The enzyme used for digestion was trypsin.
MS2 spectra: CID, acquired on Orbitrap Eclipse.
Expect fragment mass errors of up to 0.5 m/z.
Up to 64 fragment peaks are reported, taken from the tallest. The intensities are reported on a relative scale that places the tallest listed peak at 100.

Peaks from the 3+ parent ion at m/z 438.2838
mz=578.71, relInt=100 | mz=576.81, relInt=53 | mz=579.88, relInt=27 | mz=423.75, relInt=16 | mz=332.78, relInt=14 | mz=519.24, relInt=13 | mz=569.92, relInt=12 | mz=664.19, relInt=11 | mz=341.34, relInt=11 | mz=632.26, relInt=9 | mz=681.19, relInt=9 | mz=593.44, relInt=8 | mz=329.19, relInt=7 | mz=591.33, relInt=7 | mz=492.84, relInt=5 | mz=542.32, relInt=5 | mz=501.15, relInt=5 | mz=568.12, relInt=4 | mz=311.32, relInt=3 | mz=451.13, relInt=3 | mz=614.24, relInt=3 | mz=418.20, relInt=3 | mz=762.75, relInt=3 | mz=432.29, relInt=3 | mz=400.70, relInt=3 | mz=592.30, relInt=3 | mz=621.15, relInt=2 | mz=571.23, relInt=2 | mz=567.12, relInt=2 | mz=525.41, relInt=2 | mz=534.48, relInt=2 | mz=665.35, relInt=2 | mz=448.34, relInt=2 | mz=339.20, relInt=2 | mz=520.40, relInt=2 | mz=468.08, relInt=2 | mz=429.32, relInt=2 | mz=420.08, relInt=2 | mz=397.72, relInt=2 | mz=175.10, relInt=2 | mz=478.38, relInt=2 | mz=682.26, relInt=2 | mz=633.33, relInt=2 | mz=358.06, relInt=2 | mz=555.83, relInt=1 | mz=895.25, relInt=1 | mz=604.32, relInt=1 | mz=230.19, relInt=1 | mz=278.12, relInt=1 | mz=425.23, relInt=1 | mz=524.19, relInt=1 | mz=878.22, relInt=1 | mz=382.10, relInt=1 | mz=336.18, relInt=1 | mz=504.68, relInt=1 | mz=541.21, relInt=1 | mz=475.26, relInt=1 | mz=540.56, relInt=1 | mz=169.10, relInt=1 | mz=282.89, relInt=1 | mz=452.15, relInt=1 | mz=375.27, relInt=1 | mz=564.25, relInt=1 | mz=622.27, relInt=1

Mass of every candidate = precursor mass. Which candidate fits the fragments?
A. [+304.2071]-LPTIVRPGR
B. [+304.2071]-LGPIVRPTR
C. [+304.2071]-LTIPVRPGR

(C)
Match counts for b and y ions: 8 for A, 8 for B and 13 for C.

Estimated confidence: very strong, 99%
Labelled peaks: y6-NH3++ (332.78); b2 (519.24); b8++ (569.92); y6++ (341.34); b3 (632.26); y6 (681.19); y3 (329.19); b6++ (492.84); b2-H2O (501.15); b3-H2O (614.24); b1 (418.20); prec-H2O+++ (432.29); y8++ (448.34); b2 iso1 (520.40); y6 iso1 (682.26); b3 iso1 (633.33)